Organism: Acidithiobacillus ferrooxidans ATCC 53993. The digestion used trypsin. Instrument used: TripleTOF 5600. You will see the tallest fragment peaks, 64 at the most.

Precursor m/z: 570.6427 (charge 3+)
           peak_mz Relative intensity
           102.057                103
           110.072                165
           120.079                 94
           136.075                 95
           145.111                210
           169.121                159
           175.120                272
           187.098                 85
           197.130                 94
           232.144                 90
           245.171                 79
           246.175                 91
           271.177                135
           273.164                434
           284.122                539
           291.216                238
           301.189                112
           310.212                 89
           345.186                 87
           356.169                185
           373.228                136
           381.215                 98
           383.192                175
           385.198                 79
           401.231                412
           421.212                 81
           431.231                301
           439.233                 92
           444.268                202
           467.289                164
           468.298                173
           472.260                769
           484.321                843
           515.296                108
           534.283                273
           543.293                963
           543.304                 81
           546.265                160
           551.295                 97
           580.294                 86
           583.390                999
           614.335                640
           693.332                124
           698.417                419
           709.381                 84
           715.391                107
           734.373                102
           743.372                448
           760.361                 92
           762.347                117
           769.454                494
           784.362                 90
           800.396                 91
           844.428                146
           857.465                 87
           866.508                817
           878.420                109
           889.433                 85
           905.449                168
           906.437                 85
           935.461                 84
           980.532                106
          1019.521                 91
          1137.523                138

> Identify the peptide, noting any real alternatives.
- (itraq4)-QQAAAETPADVPVIR (prob. 99%)

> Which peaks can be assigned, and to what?
175.120,y1 +R
484.321,y4 +PVI
583.390,y5 +V
698.417,y6 +D
769.454,y7 +A
866.508,y8 +P
273.164,b1 +(itraq4)-Q
401.231,b2 +Q
472.260,b3 +A
543.304,b4 +A
614.335,b5 +A
743.372,b6 +E
844.428,b7 +T
271.177,y2-NH3
467.289,y4-NH3
245.171,a1
373.228,a2
444.268,a3
197.130,int VP
284.122,int PAD
310.212,int PVI
383.192,int PADV
145.111,whole tag

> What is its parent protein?
Ribonucleoside-diphosphate reductase (DN052_09530, A0A2W1KDW0), residues 125 to 139.

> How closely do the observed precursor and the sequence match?
The error is -9.8 ppm, given a calculated m/z of 570.6483.